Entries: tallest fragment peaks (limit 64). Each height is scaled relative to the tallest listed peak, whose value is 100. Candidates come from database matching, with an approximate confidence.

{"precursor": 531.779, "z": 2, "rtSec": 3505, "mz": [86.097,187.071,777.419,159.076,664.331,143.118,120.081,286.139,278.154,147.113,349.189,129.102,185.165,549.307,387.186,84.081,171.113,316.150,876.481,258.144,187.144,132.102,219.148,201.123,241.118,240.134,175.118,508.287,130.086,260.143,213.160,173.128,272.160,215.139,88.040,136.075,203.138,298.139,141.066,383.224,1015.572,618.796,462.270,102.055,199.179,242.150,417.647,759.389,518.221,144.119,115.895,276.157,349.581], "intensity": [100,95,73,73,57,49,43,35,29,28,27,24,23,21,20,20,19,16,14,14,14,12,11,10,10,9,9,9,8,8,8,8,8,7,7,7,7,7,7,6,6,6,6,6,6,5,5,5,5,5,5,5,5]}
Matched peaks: y1 +K = 147.113 | y2 +M = 278.154 | y3 +A = 349.189 | y4 +L = 462.270 | y5 +S = 549.307 | y6 +D = 664.331 | y7 +L = 777.419 | y8 +V = 876.481 | b2 +DA = 187.071 | b3 +V = 286.139 | y1-H2O = 129.102 | y1-NH3 = 130.086 | y2-H2O = 260.143 | a1 = 88.040 | a2 = 159.076 | a3 = 258.144 | internal AV-CO = 143.118 | internal AV = 171.113 | internal SL-CO = 173.128 | internal VL-CO = 185.165 | internal SL = 201.123 | internal VL = 213.160 | internal SLA = 272.160 | internal LDS-H2O = 298.139 | internal LDS = 316.150 | internal DSLA = 387.186 | imm. K-NH3 = 84.081 | imm. L/I = 86.097 | internal AV-CO isotope = 144.119
Likeliest peptide: DAVLDSLAMK
Estimated probability: 99%
PTMs: none | Chemical formula: C45H79N11O16S | Monoisotopic mass: 1061.5427 Da | Intensity explained: 79% | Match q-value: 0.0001 | Source protein: LTD domain-containing protein (ASPBRDRAFT_61553, A0A1L9V2F2) | Protein positions: 306-315 | Taxon: Aspergillus brasiliensis | Precursor neutral mass: 1061.543 Da | Order not fixed by the main ion series: D1-A2

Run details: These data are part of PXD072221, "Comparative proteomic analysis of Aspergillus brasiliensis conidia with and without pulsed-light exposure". The sample was prepared from Aspergillus brasiliensis CBS 101740. Sample details: strain: CBS 101740; material: conidia; treatment: pulsed light; dose: 1.24 J/cm2. Proteins were subjected to digestion with trypsin. Tandem mass spectra were obtained on Q Exactive HF.